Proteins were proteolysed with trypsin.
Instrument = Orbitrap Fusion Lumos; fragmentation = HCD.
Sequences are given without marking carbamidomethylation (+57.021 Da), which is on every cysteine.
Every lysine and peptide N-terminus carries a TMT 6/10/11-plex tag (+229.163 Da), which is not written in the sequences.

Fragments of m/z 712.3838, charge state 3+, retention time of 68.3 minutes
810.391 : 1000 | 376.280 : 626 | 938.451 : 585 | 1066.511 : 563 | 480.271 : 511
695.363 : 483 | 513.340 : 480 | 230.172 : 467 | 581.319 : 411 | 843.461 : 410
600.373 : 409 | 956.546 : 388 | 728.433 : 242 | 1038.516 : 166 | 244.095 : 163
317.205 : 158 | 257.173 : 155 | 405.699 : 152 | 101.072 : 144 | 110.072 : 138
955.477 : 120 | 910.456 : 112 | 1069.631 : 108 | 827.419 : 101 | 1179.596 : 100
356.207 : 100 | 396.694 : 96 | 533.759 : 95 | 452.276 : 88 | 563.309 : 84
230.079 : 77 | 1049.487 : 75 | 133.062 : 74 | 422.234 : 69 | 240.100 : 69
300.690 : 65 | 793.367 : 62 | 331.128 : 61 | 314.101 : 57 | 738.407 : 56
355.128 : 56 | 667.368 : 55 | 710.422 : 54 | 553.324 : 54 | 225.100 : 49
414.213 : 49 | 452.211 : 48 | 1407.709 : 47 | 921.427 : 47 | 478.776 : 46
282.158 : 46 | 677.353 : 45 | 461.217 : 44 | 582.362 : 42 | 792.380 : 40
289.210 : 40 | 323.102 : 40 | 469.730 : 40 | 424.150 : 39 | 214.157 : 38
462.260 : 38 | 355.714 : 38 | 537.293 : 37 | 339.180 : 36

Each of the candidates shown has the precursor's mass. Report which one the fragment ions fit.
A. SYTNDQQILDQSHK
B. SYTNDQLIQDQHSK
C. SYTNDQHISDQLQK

A. The b and y ion matches total 20 for A, 13 for B and 7 for C.

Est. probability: 99%
Marked peaks: 376.280 = y1; 513.340 = y2; 257.173 = y2++; 600.373 = y3; 300.690 = y3++; 728.433 = y4; 843.461 = y5; 422.234 = y5++; 956.546 = y6; 478.776 = y6++; 1069.631 = y7; 317.205 = b1; 480.271 = b2; 581.319 = b3; 695.363 = b4; 810.391 = b5; 938.451 = b6; 1066.511 = b7; 1179.596 = b8; 1407.709 = b10; 582.362 = y3-H2O; 710.422 = y4-H2O; 355.714 = y4-H2O++; 356.207 = y4-NH3++; 462.260 = b2-H2O; 563.309 = b3-H2O; 677.353 = b4-H2O; 792.380 = b5-H2O; 793.367 = b5-NH3; 921.427 = b6-NH3; 1049.487 = b7-NH3; 289.210 = a1; 452.276 = a2; 553.324 = a3; 667.368 = a4; 910.456 = a6; 1038.516 = a7; 225.100 = int SH; 230.079 = int ND; 244.095 = int DQ; 331.128 = int TND; 101.072 = imm. Q; 110.072 = imm. H; 230.172 = cleaved tag